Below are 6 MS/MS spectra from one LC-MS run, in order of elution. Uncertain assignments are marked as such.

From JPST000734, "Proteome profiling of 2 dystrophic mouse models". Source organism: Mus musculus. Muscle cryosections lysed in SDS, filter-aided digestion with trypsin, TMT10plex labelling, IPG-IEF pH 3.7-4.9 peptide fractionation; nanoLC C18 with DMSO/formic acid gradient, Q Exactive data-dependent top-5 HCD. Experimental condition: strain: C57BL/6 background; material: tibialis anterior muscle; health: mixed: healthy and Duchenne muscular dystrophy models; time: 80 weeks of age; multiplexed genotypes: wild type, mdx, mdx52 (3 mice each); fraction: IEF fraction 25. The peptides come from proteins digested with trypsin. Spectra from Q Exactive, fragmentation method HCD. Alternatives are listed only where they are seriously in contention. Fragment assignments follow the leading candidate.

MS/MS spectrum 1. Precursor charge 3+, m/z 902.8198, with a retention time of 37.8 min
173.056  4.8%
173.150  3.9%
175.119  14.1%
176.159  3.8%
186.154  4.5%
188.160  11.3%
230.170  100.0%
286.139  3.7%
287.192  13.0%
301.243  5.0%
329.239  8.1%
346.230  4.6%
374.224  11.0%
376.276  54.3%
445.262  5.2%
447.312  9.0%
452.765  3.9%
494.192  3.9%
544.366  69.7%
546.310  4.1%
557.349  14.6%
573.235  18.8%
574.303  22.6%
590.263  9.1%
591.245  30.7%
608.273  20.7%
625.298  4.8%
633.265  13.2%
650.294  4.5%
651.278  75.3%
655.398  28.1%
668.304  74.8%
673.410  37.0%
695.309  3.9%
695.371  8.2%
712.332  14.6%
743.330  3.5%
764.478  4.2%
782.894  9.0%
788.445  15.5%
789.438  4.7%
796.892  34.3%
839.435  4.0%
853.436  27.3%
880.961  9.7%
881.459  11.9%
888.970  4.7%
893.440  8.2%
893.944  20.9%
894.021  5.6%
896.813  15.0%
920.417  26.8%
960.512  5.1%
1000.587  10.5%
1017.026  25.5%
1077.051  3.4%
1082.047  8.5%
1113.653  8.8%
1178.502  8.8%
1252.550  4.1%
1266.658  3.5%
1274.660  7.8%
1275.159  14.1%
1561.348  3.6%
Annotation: y1 +K(+229.16) (376.276) | y2 +A (447.312) | y3 +P (544.366) | y4 +E (673.410) | y7 +VID (1000.587) | y10 2+ +GK(+229.16)L (764.478) | b1 +(+229.16)-G (287.192) | b2 +S (374.224) | b3 +A (445.262) | b4 +E (574.303) | b8 (920.417) | b10 +EE (1178.502) | b12 2+ +GK(+229.16) (796.892) | b13 2+ +L (853.436) | b16 2+ +VID (1017.026) | y4-H2O (655.398) | a2 (346.230) | a4 (546.310) | prec-NH3 3+ (896.813) | cleaved tag (230.170)
ID: (+229.16)-GSAEGSSDEEGK(+229.16)LVIDEPAK(+229.16) picked at isotope +1
Est. probability: 99%
Other candidates: n/a

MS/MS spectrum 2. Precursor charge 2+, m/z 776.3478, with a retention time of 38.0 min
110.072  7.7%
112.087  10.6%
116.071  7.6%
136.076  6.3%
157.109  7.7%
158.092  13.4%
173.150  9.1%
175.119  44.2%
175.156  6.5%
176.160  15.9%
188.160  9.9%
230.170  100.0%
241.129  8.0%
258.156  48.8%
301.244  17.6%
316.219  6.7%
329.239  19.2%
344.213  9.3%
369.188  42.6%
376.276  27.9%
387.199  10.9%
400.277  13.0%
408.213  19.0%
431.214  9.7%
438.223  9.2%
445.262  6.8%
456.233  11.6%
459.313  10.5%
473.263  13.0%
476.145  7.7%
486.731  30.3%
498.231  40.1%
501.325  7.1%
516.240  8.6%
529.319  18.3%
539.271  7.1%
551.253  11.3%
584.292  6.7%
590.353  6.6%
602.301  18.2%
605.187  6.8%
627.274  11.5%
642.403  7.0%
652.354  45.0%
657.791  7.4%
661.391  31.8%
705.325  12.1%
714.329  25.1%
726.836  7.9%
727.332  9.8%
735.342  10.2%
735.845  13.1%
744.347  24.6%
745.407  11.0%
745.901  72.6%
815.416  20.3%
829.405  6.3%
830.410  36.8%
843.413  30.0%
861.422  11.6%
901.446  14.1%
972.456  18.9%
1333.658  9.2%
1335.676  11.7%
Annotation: nothing assigned
ID: unassigned

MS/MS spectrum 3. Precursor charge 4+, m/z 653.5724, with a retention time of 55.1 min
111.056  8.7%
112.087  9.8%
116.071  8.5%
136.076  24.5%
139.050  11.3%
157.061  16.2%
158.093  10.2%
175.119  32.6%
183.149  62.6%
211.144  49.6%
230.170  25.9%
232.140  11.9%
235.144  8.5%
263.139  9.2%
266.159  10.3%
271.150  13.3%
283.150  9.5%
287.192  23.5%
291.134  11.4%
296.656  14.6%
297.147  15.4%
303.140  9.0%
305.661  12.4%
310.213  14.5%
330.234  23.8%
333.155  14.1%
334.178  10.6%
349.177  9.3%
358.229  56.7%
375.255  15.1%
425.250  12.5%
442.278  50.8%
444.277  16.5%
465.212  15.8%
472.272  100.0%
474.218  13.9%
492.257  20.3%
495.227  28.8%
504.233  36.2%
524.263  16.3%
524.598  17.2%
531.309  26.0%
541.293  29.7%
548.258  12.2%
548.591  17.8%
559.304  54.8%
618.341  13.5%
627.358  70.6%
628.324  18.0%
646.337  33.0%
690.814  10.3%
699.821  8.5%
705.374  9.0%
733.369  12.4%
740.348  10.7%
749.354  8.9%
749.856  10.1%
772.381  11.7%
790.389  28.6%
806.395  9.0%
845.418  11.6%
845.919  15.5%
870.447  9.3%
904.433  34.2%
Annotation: y1 +R (175.119) | y2 +G (232.140) | y4 +PL (442.278) | y6 +GQ (627.358) | y10 2+ (504.233) | y13 2+ +YLD (699.821) | y14 2+ +V (749.354) | b1 +(+229.16)-G (287.192) | b2 +A (358.229) | b3 +N (472.272) | b4 +S (559.304) | b5 +S (646.337) | b6 +S (733.369) | b7 +G (790.389) | b8 +N (904.433) | y1-NH3 (158.093) | y4-NH3 (425.250) | y10-H2O 2+ (495.227) | y13-H2O 2+ (690.814) | y14-H2O 2+ (740.348) | y16-H2O 2+ (845.418) | b4-H2O (541.293) | b5-H2O (628.324) | b7-H2O (772.381) | a2 (330.234) | a3 (444.277) | a4 (531.309) | a5 (618.341) | a6 (705.374) | PL-CO internal (183.149) | PL internal (211.144) | VY-CO internal (235.144) | VY internal (263.139) | PLV internal (310.213) | imm. R-NH3 (112.087) | imm. Y (136.076) | cleaved tag (230.170) | y14 2+ isotope (749.856) | y16-H2O 2+ isotope (845.919)
ID: (+229.16)-GANSSSGNPLVYLDVGADGQPLGR with a calcium ion in place of two protons (+37.947 Da); the site is not settled
Est. probability: 90%
Other candidates: n/a

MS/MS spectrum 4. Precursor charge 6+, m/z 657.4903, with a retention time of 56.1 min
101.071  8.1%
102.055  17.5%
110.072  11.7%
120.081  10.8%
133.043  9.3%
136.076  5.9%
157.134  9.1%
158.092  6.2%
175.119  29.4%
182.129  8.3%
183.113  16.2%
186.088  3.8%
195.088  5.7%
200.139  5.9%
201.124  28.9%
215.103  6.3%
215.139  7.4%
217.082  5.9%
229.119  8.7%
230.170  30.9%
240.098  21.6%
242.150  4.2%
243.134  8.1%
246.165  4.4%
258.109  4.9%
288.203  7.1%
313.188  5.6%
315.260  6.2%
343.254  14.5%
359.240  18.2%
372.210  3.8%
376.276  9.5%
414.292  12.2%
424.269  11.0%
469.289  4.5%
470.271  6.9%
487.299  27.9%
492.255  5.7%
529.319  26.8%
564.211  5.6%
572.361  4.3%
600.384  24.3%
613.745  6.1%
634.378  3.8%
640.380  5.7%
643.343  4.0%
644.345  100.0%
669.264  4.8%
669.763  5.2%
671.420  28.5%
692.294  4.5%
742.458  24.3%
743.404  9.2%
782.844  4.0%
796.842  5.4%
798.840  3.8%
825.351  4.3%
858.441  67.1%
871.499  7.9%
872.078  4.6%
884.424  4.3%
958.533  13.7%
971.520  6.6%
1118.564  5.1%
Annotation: y1 +R (175.119) | y2 +I (288.203) | y3 +A (359.240) | y4 +Q (487.299) | y5 +L (600.384) | y6 +A (671.420) | y7 +A (742.458) | y8 +E (871.499) | y9 +S (958.533) | y10 +C(+57.02) (1118.564) | y17 2+ (884.424) | b1 +(+229.16)-L (343.254) | b2 +A (414.292) | b3 +D (529.319) | b4 +D (644.345) | b6 +VD (858.441) | b7 +L (971.520) | y1-NH3 (158.092) | y4-H2O (469.289) | y4-NH3 (470.271) | a1 (315.260) | AN internal (186.088) | HG internal (195.088) | DL-CO internal (201.124) | DV internal (215.103) | LE-CO internal (215.139) | SE internal (217.082) | DL internal (229.119) | EQ-H2O internal (240.098) | LQ internal (242.150) | LE internal (243.134) | EQ internal (258.109) | ALQ internal (313.188) | imm. Q (101.071) | imm. E (102.055) | imm. H (110.072) | imm. C(cam) (133.043) | cleaved tag (230.170)
ID: (+229.16)-LADDVDLEQVANETHGHVGADLAALC(+57.02)SEAALQAIR, carrying a calcium ion in place of two protons (+37.947 Da) at an undetermined site
Est. probability: 90%
Other candidates: n/a

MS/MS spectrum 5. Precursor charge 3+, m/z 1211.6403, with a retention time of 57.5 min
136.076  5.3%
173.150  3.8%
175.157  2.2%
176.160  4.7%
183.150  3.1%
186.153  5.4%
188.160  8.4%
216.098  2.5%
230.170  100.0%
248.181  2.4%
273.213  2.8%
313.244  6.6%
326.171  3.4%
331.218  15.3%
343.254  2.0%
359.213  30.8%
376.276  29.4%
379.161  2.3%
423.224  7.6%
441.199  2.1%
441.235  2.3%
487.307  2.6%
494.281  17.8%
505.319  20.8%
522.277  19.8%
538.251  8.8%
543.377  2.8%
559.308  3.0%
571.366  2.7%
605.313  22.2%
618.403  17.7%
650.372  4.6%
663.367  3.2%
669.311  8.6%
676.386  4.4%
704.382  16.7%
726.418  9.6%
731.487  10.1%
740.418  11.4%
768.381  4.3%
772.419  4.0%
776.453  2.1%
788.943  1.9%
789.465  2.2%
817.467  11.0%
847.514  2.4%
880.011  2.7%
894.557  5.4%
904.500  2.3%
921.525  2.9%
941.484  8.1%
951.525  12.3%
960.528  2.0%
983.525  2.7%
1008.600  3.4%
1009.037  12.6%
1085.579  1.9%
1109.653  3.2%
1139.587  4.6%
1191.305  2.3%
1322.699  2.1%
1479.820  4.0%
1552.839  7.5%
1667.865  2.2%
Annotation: y1 +K(+229.16) (376.276) | y2 +E (505.319) | y3 +I (618.403) | y4 +I (731.487) | y5 +Y (894.557) | y6 +N (1008.600) | y9 2+ +EIT (676.386) | y12 +GGS (1552.839) | y13 +D (1667.865) | b1 +(+229.16)-E (359.213) | b2 +Y (522.277) | b3 +M(+15.99) (669.311) | b4 +V (768.381) | b8 2+ (772.419) | b12 2+ (983.525) | y2-H2O (487.307) | b3-CH4SO (605.313) | b4-CH4SO (704.382) | b5-CH4SO (817.467) | b6-CH4SO (904.500) | b8-CH4SO (1479.820) | a1 (331.218) | a2 (494.281) | PLD internal (326.171) | TNY internal (379.161) | PPLD internal (423.224) | PLDD internal (441.199) | PPLDD internal (538.251) | SW(+31.99)K(+229.16) internal (663.367) | ISW(+31.99)K(+229.16) internal (776.453) | imm. Y (136.076) | cleaved tag (230.170)
ID: (+229.16)-EYM(+15.99)VISW(+31.99)K(+229.16)PPLDDGGSEITNYIIEK(+229.16)
Est. probability: 85%
Other candidates: something else, 15%

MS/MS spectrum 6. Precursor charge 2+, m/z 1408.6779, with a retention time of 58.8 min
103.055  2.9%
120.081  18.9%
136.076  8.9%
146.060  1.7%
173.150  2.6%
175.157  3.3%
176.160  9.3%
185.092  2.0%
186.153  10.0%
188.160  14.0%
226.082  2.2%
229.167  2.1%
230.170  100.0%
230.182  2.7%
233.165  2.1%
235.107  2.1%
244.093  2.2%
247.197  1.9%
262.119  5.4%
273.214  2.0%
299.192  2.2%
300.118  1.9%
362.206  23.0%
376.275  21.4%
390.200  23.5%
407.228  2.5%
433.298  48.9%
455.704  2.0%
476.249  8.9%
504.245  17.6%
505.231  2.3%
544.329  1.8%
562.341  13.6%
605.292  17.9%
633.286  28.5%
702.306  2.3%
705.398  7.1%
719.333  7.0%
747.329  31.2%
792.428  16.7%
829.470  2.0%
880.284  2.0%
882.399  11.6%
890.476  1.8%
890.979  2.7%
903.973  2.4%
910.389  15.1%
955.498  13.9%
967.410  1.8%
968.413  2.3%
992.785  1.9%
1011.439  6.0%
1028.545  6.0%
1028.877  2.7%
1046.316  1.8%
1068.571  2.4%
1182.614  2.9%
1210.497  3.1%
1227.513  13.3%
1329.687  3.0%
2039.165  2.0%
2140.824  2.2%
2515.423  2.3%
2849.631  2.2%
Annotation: y1 +K(+229.16) (376.275) | y2 +G (433.298) | y3 +E (562.341) | y4 +E(+14.02) (705.398) | y5 +S (792.428) | y6 +Y (955.498) | y7 +L (1068.571) | y8 +N (1182.614) | y9 +F (1329.687) | b1 +(+229.16)-C(+57.02) (390.200) | b2 +N (504.245) | b3 +E (633.286) | b4 +N (747.329) | b5 +Y (910.389) | b6 +T (1011.439) | b8 +TD (1227.513) | y3-H2O (544.329) | b8-NH3 (1210.497) | a1 (362.206) | a2 (476.249) | a3 (605.292) | a4 (719.333) | a5 (882.399) | NE-H2O internal (226.082) | NE internal (244.093) | FN internal (262.119) | imm. F (120.081) | imm. Y (136.076) | cleaved tag (230.170)
ID: (+229.16)-C(+57.02)NENYTTDFIFNLYSE(+14.02)EGK(+229.16)
Est. probability: 90%
Other candidates: n/a